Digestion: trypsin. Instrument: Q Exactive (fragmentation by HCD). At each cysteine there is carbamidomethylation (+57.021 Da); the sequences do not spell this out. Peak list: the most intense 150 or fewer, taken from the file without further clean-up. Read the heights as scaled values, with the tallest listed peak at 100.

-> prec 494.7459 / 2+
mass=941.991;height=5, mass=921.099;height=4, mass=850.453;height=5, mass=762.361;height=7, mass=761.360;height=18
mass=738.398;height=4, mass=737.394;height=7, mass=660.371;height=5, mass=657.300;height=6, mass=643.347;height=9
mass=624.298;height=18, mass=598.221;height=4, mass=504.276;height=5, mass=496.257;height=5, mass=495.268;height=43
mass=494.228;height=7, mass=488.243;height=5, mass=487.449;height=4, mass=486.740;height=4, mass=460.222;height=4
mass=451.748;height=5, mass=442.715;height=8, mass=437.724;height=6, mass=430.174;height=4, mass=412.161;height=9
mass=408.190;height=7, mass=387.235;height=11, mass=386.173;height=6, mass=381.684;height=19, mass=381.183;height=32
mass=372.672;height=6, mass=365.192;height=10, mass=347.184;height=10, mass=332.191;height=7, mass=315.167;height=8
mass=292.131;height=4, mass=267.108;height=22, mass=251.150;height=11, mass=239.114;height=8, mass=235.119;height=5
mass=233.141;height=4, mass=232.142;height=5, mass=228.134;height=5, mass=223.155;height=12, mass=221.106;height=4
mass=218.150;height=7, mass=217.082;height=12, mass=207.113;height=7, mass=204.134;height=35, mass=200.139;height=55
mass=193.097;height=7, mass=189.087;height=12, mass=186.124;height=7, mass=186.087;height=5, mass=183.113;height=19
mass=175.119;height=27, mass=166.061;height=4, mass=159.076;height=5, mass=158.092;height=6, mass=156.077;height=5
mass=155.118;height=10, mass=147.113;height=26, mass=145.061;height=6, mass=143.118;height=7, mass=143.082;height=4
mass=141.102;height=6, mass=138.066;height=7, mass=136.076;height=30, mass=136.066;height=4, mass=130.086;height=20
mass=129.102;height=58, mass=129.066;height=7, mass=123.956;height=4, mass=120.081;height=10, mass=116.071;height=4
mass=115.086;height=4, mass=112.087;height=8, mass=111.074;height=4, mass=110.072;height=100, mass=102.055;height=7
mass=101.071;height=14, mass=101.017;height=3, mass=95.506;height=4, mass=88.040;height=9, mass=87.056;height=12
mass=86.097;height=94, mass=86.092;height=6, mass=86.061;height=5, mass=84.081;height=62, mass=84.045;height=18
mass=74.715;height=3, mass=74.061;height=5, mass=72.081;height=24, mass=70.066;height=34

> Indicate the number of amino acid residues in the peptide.
It has 8 residues.

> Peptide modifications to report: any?
No, none.

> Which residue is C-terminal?
Residue: lysine (K).

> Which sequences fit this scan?
NLHEYQGK (0.99)

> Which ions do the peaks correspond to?
110.072	imm(H)
86.097	imm(L/I)
84.081	imm(K-NH3)
129.102	y1-H2O
200.139	a2
204.134	y2
381.183	y6^2+
136.076	imm(Y)
147.113	y1
267.108	int. HE
130.086	y1-NH3
381.684	y6^2+ iso1
761.360	y6
624.298	y5
84.045	imm(E-H2O)
101.071	imm(Q)
87.056	a1
223.155	int. LH-CO
251.150	int. LH
365.192	b3
347.184	b3-H2O
412.161	int. HEY-H2O
315.167	y3-NH3
239.114	int. HE-CO
186.124	y2-H2O
102.055	imm(E)
332.191	y3
762.361	y6 iso1
158.092	int. QG-CO
372.672	y6-NH3^2+
657.300	b5
437.724	y7^2+
228.134	b2
186.087	int. QG
292.131	int. YQ
430.174	int. HEY
111.074	imm(H) iso1

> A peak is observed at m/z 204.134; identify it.
Identity of m/z 204.134: y2 - the last 2 residues (GK), charge 1+.

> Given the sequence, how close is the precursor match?
The mass error is -0.1 ppm, as the calculated m/z is 494.7460.

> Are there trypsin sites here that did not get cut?
No missed sites.

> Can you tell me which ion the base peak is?
The peak at m/z 110.072 comes from imm(H), that is, the immonium ion of histidine.